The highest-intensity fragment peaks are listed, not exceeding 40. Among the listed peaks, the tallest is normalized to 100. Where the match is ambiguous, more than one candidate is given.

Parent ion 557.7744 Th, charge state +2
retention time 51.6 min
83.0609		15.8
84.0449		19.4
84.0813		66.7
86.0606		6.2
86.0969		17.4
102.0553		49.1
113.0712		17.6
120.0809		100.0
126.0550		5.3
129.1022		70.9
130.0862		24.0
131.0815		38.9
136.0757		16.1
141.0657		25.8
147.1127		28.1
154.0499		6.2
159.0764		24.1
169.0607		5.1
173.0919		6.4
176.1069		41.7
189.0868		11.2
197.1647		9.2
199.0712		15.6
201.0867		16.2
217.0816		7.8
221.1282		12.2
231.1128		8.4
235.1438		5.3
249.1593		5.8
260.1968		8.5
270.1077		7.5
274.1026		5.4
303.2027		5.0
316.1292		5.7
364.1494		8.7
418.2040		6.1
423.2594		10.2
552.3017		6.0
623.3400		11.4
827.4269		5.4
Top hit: ASEGFAEYIK
Certainty: 99%
Molecular formula: C51H75N11O17; Precursor error: +0.0 ppm; Share of listed intensity explained: 79%; Cleavages seen: 7 of 9; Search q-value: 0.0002; Residues the ladder does not order: A1-S2, G4-F5
Fragment matches: 84.04 immonium E-H2O, 84.08 immonium K-NH3, 86.10 immonium L/I, 102.06 immonium E, 120.08 immonium F, 129.10 y1-H2O, 130.09 y1-NH3, 131.08 a2, 136.08 immonium Y, 141.07 b2-H2O, 147.11 y1, 159.08 b2, 173.09 int AE-CO, 189.09 int SE-CO, 199.07 int SE-H2O, 201.09 int AE, 217.08 int SE, 260.20 y2, 270.11 b3-H2O, 274.10 int SEG, 364.15 int AEY, 423.26 y3, 552.30 y4, 623.34 y5, 827.43 y7

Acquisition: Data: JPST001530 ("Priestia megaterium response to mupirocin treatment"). Sample species: Priestia megaterium NBRC 15308 = ATCC 14581. Experimental condition: strain: NBRC 15308 (ATCC 14581). Proteolysis: trypsin. Instrument: Q Exactive.